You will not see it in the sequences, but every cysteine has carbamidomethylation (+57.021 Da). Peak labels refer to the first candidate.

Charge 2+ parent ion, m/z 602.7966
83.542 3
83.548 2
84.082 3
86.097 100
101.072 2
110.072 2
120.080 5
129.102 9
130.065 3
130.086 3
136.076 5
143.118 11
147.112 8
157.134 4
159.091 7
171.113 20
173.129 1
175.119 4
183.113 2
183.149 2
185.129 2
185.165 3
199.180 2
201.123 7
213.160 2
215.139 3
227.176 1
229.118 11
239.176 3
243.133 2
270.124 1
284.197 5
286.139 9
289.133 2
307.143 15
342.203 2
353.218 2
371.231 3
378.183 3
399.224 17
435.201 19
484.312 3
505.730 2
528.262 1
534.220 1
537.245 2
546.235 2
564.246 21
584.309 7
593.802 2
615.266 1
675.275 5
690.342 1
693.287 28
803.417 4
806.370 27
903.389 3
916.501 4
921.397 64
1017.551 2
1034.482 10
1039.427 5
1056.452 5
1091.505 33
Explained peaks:
mz,ion
147.112,y1
307.143,y2
378.183,y3
435.201,y4
564.246,y5
693.287,y6
806.370,y7
921.397,y8
1034.482,y9
1091.505,y10
171.113,b2
284.197,b3
399.224,b4
129.102,y1-H2O
130.086,y1-NH3
289.133,y2-H2O
546.235,y5-H2O
675.275,y6-H2O
903.389,y8-H2O
537.245,y10-H2O++
143.118,a2
371.231,a4
201.123,internal ID-CO
215.139,internal LE-CO
229.118,internal ID
243.133,internal LE
286.139,internal GID
342.203,internal IDL
84.082,Imm-K-NH3
86.097,Imm-L/I
Peptide matches:
* LGIDLEEGACK [confident, 99%]
Chemical formula: C50H85N13O19S
Share of listed intensity explained: 82%
Bonds covered: 10 of 10
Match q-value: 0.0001
Protein's organism: Arabidopsis thaliana
Order not fixed by the main ion series: none

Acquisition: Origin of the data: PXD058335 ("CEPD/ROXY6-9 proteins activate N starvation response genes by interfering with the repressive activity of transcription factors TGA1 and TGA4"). Source species: Arabidopsis thaliana. Conditions of this sample: strain: Col-0; material: root; treatment: biotin 150 µM, 1 h; extract: streptavidin pull-down of biotinylated proteins. Digestion of the proteins employed trypsin. Analysis was carried out on Q Exactive HF. Fragment peaks have been charge-reduced to 1+ wherever their charge could be determined.